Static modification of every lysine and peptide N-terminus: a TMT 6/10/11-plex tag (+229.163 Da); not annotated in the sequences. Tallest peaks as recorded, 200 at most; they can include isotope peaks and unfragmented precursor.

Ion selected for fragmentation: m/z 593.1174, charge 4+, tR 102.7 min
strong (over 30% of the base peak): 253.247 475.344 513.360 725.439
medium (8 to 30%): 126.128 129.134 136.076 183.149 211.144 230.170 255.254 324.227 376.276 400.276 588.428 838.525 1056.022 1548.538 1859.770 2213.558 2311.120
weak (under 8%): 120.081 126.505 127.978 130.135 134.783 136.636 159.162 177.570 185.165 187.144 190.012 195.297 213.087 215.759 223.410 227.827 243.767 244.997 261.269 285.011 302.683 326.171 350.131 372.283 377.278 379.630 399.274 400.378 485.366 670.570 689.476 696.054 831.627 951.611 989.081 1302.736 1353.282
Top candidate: GLLPDLLPLLYDQTIVK
Confidence: almost certain
Formula: C107[13C]8H191N21[15N]2O29
Calculated mass: 2368.4387 Da
Error: +0.7 ppm
Backbone bonds with an ion: 9 of 16
Species: Pisum sativum
Precursor neutral mass: 2368.440 Da
Residues whose order the peaks leave open: G1-L2, P4-D5, P8-Q13
Peak annotations:
b(5): 725.44
y(2): 475.34
b(3): 513.36
y(1): 376.28
internal-LP: 211.14
internal-LP-CO: 183.15
b(6): 838.53
reporter: 126.13
b(2): 400.28
internal-LLP: 324.23
whole tag: 230.17
reporter: 129.13
y(3): 588.43
Imm-Y: 136.08
internal-PD: 213.09
b(7): 951.61
y(4): 689.48
a(3): 485.37
internal-LPD: 326.17
a(2): 372.28
reporter: 130.14
y(1) isotope: 377.28

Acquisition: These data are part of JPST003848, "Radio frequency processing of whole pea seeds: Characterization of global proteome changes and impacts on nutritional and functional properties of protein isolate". Sample organism: Lathyrus oleraceus subsp. oleraceus. Digestion of the proteins employed trypsin. For these measurements the instrument was Q Exactive.